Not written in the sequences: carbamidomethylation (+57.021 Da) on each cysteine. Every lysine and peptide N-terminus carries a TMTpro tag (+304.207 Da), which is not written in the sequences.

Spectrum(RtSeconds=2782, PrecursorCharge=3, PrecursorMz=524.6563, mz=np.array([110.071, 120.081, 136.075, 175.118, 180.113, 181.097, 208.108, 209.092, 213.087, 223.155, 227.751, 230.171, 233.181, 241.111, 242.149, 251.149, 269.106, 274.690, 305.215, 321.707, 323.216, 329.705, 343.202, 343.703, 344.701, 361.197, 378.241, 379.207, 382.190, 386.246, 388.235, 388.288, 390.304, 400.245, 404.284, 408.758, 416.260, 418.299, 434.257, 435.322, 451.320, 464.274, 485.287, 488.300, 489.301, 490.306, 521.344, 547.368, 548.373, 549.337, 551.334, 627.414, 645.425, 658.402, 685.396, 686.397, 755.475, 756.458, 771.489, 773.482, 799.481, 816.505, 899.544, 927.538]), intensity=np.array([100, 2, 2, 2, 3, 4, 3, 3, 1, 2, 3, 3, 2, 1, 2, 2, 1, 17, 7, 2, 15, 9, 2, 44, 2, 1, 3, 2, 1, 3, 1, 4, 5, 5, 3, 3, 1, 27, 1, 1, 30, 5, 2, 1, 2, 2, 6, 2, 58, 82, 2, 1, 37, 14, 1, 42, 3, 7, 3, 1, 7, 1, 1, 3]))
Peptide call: LMHIQPPK (very strong, 99%)
Chemical formula: C60[13C]14H124N14[15N]4O16S
Theoretical neutral mass: 1570.9514 Da
Bond coverage: 7 of 7
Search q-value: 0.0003
Observed mass: 1570.947 Da
Matched peaks: immonium H (110.071), int HI-CO (223.155), int MH-CO (241.111), int IQ (242.149), int HI (251.149), int MH (269.106), y(2)²⁺ (274.690), whole tag (305.215), y(3)²⁺ (323.216), b(3)²⁺ (343.703), int HIQ (379.207), int MHI (382.190), a(1) (390.304), b(4)²⁺ (400.245), b(1) (418.299), y(1) (451.320), b(5)²⁺ (464.274), a(2) (521.344), y(2) (548.373), b(2) (549.337), y(3)-H2O (627.414), y(3) (645.425), a(3) (658.402), b(3) (686.397), y(4)-H2O (755.475), y(4)-NH3 (756.458), a(4) (771.489), y(4) (773.482), b(4) (799.481), a(5) (899.544), b(5) (927.538)

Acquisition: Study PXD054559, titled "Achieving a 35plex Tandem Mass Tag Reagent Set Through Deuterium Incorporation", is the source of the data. The sample was prepared from Homo sapiens. Recorded for this sample: material: cells. Enzyme used for proteolysis: trypsin. These are HCD spectra.